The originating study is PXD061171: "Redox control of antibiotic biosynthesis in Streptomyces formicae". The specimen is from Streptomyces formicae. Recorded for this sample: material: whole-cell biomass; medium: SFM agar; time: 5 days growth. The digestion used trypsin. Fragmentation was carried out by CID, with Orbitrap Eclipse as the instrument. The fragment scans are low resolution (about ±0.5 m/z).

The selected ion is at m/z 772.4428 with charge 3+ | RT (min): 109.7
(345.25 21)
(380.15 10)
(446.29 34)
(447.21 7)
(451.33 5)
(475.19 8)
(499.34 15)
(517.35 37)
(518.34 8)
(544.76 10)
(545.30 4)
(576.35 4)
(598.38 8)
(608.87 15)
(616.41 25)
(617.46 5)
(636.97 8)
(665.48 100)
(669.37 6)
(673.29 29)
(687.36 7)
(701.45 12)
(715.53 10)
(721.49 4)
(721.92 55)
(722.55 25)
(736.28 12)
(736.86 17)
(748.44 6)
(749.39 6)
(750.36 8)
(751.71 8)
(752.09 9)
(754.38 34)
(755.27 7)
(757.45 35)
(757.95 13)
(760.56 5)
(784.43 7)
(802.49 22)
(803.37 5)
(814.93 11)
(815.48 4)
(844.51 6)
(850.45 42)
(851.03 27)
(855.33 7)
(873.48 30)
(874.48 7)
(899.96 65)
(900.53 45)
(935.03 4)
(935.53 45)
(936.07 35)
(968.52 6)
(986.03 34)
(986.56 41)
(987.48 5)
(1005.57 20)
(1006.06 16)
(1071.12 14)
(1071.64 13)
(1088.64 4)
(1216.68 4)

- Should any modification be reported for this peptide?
  Yes. Modification list: a TMTpro tag on the N-terminus.

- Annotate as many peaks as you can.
  345.25  y3 +GLR
446.29  y4 +T
687.36  y7 +AVA
802.49  y8 +D
873.48  y9 +A
986.56  y10 +L
736.86  y14(2+)
715.53  b4
844.51  b5 +E
1088.64  b7 +DE
1216.68  b8 +Q
608.87  b8(2+)
665.48  b9(2+) +L
721.92  b10(2+) +L
757.45  b11(2+) +A
814.93  b12(2+) +D
935.53  b15(2+) +AVA
986.03  b16(2+) +T
1071.12  b18(2+) +GL
669.37  y7-18
784.43  y8-18
968.52  y10-18
748.44  b11-18(2+)
1005.57  b17-18(2+)
499.34  b2-18 or y5-18
517.35  y5 or b2
616.41  y6 or b3
850.45  y16(2+) or b13(2+)
899.96  y17(2+) or b14(2+)
447.21  y4 M+1
803.37  y8 M+1
874.48  y9 M+1
987.48  y10 M+1

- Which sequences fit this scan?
  * [+304.2071]-VLVVEDEQLLADAVATGLR (prob. 99%)

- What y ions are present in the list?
  y3, y4, y7, y8, y9, y10 and y14.

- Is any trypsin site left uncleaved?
  Zero.

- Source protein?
  Transcriptional regulatory protein CutR (KY5_5991, A0A291QH18), residues 3 to 21; the same sequence is also encoded elsewhere (other genes: 1).

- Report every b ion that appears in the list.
  b4, b5, b7, b8, b9, b10, b11, b12, b15, b16 and b18.